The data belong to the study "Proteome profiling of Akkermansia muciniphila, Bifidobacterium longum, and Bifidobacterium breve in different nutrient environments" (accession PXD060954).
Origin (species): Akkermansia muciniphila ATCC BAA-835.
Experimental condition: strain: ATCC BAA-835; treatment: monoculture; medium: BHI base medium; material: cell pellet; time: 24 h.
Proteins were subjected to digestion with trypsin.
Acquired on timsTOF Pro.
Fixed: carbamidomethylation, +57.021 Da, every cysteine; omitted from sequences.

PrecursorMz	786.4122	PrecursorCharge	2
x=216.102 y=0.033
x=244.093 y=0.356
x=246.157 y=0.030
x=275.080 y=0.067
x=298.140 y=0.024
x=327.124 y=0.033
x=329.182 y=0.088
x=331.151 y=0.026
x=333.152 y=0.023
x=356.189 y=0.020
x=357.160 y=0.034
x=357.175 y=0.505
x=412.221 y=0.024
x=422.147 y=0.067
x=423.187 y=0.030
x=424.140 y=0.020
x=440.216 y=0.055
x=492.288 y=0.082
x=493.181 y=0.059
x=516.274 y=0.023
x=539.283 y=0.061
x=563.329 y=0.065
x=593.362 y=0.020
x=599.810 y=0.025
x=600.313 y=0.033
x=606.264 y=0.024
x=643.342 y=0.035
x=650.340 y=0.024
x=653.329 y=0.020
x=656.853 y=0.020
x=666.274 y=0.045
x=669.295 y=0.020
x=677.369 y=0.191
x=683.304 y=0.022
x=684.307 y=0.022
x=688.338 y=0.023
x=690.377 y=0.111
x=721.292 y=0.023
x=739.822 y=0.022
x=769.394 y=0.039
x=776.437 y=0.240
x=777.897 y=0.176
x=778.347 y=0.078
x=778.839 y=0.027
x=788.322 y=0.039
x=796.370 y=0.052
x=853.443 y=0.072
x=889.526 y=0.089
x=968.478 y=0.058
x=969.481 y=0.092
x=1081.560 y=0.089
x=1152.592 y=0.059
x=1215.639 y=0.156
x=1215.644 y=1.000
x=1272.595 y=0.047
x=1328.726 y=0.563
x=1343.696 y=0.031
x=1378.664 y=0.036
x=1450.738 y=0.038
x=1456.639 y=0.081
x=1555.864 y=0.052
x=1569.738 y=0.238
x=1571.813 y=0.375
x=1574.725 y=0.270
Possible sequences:
* NELPDNLVNAFVAR | 99%
Intensity explained: 64%
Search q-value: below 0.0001
Organism: Akkermansia muciniphila
Fragment annotation: {"216.102": "a2", "244.093": "b2", "246.157": "y2", "329.182": "a3", "333.152": "internal-NAF", "357.175": "b3", "440.216": "internal-LPDN", "492.288": "y4", "539.283": "internal-PDNLV", "563.329": "y5", "599.810": "y11-NH3(2+)", "600.313": "y11-NH3(2+) iso1", "666.274": "b6-NH3", "677.369": "y6", "683.304": "b6", "776.437": "y7", "777.897": "p-NH3(2+)", "796.370": "b7", "889.526": "y8", "1215.644": "y11", "1328.726": "y12", "1571.813": "p"}
Likely interfering peptide: NCFALDYPAFDIK (2+), giving b2 275.080, b3 422.147, b4 493.181, b5 606.264, y6 690.377, b6 721.292, y7 853.443, y9 1081.560, y10 1152.592